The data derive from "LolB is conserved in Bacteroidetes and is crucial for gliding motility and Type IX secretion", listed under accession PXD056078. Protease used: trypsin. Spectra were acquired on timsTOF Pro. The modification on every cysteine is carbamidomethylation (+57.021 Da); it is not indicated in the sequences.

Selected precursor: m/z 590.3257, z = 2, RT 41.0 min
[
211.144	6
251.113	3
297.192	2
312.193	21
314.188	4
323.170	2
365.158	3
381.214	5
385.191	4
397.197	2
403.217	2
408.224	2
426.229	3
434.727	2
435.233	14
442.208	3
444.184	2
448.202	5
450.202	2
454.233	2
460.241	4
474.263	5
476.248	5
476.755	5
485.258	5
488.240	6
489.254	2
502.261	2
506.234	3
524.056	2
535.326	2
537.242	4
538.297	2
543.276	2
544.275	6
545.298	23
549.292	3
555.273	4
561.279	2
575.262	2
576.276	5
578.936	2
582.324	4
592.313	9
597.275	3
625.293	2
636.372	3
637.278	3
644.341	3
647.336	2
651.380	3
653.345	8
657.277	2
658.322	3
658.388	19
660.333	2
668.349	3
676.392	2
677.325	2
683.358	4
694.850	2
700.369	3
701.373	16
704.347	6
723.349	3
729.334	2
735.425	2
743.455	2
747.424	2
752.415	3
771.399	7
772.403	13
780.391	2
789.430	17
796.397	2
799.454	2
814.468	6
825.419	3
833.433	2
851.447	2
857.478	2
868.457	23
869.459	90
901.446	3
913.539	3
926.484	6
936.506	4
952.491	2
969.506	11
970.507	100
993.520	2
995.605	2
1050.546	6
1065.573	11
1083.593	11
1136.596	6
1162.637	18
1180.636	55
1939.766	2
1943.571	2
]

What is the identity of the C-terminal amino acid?
Lysine, K.

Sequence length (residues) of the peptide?
Residues: 11.

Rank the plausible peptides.
PITPAGVYSFK
Posterior probability: 0.99

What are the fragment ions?
y8 868.457, b3 312.193, y9 969.506, y10-NH3 1065.573, y7 771.399, y4 544.275, b2 211.144, y3 381.214, y9-H2O^2 476.248, y9^2 485.258, y6 700.369, b7 636.372, y8^2 434.727, y9-NH3 952.491

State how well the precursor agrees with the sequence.
Since the calculated m/z is 590.3241, the error works out to +2.8 ppm.